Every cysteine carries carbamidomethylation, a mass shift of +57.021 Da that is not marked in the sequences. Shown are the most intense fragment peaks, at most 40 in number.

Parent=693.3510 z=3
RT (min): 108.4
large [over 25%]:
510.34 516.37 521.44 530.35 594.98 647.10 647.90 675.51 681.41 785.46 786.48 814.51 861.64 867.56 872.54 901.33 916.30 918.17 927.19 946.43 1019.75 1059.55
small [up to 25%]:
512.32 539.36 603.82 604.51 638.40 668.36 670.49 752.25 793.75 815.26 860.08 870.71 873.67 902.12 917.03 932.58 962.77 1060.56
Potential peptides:
#1 TIYHTGDTGLFSDMSLIAK[Label:13C(6)15N(2)] (very strong, 99%)
Mods: a heavy SILAC label on K19 | Monoisotopic mass: 2077.0281 Da | Error: +1.5 ppm | Cleavages seen: 10 of 18 | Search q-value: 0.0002 | Source protein: UPF0173 metal-dependent hydrolase NWMN_1601 (NWMN_1601, A6QHP1) | Protein positions: 138-156 | Order taken from the database: T1-I2, Y3-G9, S15-L16
Peak assignments:
510.34	y9²⁺
521.44	b10-H2O²⁺ or y5-H2O
530.35	b10²⁺
539.36	y5
603.82	b11²⁺
638.40	b12-H2O²⁺
670.49	y6
785.46	y7
786.48	y7 iso1
870.71	b16²⁺
872.54	y8
873.67	y8 iso1
918.17	b17-H2O²⁺
927.19	b17²⁺
932.58	y17²⁺
946.43	b9
962.77	b18²⁺
1059.55	b10
1060.56	b10 iso1

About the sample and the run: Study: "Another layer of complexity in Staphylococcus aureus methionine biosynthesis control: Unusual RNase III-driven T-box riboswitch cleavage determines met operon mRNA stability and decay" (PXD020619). The origin of the sample is Staphylococcus aureus subsp. aureus str. Newman. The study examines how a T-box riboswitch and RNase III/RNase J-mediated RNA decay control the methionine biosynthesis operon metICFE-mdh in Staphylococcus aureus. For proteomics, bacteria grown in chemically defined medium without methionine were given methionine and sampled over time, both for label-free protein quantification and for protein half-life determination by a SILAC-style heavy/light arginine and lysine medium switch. Protease for the digest: trypsin. For these spectra the fragmentation method was CID. The fragment scans are low resolution (about ±0.5 m/z).